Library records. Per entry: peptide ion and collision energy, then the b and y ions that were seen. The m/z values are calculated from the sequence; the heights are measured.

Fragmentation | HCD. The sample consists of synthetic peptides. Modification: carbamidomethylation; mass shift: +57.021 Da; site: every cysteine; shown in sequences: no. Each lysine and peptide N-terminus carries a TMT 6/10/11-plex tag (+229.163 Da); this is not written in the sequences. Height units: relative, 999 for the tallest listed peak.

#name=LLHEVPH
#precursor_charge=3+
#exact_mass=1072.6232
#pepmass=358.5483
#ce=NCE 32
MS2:
156.077 / 639 <y1+>
253.130 / 709 <y2+>
297.202 / 400 <b3++>
309.653 / 110 <y5++>
343.254 / 909 <b1+>
352.198 / 30 <y3+>
361.724 / 470 <b4++>
411.258 / 90 <b5++>
456.338 / 999 <b2+>
481.241 / 40 <y4+>
593.397 / 150 <b3+>
722.440 / 80 <b4+>
821.508 / 20 <b5+>

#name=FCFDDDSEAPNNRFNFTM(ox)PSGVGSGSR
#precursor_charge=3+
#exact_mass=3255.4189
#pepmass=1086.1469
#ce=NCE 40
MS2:
175.119 / 585 <y1+>
262.151 / 91 <y2+>
319.172 / 182 <y3+>
377.239 / 686 <b1+>
406.204 / 91 <y4+>
463.226 / 323 <y5+>
537.269 / 575 <b2+>
562.294 / 101 <y6+>
619.316 / 272 <y7+>
684.338 / 212 <b3+>
706.348 / 131 <y8+>
730.335 / 20 <y14++>
799.365 / 726 <b4+>
803.401 / 999 <y9+>
899.389 / 81 <b13++>
914.392 / 676 <b5+>
950.436 / 50 <y10+>
972.923 / 40 <b14++>
1029.418 / 969 <b6+>
1029.944 / 131 <b15++>
1051.484 / 40 <y11+>
1103.479 / 61 <b16++>
1114.511 / 20 <y21++>
1116.451 / 323 <b7+>
1154.002 / 71 <b17++>
1198.552 / 131 <y12+>
1245.493 / 656 <b8+>
1316.530 / 535 <b9+>

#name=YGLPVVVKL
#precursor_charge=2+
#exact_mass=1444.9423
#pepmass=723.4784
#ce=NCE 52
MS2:
393.234 / 559 <b1+>
450.255 / 999 <b2+>
489.360 / 150 <y2+>
563.339 / 500 <b3+>
588.428 / 70 <y3+>
660.392 / 70 <b4+>
687.497 / 30 <y4+>
759.460 / 90 <b5+>
858.529 / 20 <b6+>
883.618 / 20 <y6+>

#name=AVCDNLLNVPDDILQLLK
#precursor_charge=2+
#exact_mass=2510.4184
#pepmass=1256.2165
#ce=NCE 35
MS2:
301.207 / 280 <b1+>
376.276 / 919 <y1+>
400.276 / 200 <b2+>
489.360 / 320 <y2+>
560.306 / 80 <b3+>
602.444 / 280 <y3+>
675.333 / 480 <b4+>
730.502 / 200 <y4+>
789.376 / 440 <b5+>
843.586 / 160 <y5+>
902.460 / 480 <b6+>
956.671 / 320 <y6+>
1015.544 / 559 <b7+>
1071.698 / 120 <y7+>
1129.587 / 839 <b8+>
1228.656 / 879 <b9+>
1283.777 / 999 <y9+>
1382.846 / 200 <y10+>
1440.735 / 80 <b11+>
1496.889 / 240 <y11+>
1555.762 / 80 <b12+>
1609.973 / 120 <y12+>
1668.846 / 80 <b13+>
1837.100 / 120 <y14+>

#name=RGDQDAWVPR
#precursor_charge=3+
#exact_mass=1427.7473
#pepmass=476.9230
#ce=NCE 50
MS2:
175.119 / 919 <y1+>
186.124 / 30 <y3++>
193.639 / 140 <b1++>
222.150 / 60 <b2++>
272.172 / 589 <y2+>
279.163 / 30 <y4++>
279.664 / 939 <b3++>
343.693 / 130 <b4++>
371.240 / 200 <y3+>
386.271 / 60 <b1+>
401.206 / 999 <b5++>
436.725 / 50 <b6++>
443.293 / 70 <b2+>
557.319 / 150 <y4+>
558.320 / 410 <b3+>
628.357 / 130 <y5+>
686.378 / 60 <b4+>
743.383 / 30 <y6+>
801.405 / 410 <b5+>
871.442 / 30 <y7+>
872.442 / 60 <b6+>
1043.490 / 10 <y9+>

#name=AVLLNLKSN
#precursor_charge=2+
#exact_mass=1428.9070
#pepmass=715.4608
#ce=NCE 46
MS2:
301.207 / 949 <b1+>
400.276 / 999 <b2+>
513.360 / 869 <b3+>
577.351 / 140 <y3+>
605.918 / 30 <b7++>
626.444 / 400 <b4+>
690.435 / 90 <y4+>
740.487 / 420 <b5+>
804.478 / 90 <y5+>
853.571 / 100 <b6+>
917.562 / 60 <y6+>
1030.646 / 30 <y7+>

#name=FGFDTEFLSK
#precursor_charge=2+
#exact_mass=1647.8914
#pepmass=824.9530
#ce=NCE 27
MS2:
376.276 / 230 <y1+>
377.239 / 340 <b1+>
434.260 / 100 <b2+>
463.308 / 390 <y2+>
576.392 / 160 <y3+>
581.328 / 180 <b3+>
696.355 / 999 <b4+>
723.460 / 270 <y4+>
797.403 / 100 <b5+>
852.503 / 110 <y5+>
926.446 / 190 <b6+>
953.551 / 909 <y6+>
1068.578 / 130 <y7+>
1073.514 / 130 <b7+>
1186.598 / 170 <b8+>
1215.646 / 70 <y8+>
1272.667 / 220 <y9+>
1273.630 / 160 <b9+>

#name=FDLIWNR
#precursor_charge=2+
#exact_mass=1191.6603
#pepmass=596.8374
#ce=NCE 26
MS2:
175.119 / 490 <y1+>
289.162 / 50 <y2+>
377.239 / 160 <b1+>
475.241 / 90 <y3+>
492.266 / 999 <b2+>
605.350 / 190 <b3+>
701.409 / 839 <y5+>
718.434 / 589 <b4+>
816.436 / 160 <y6+>
904.513 / 220 <b5+>
1018.556 / 230 <b6+>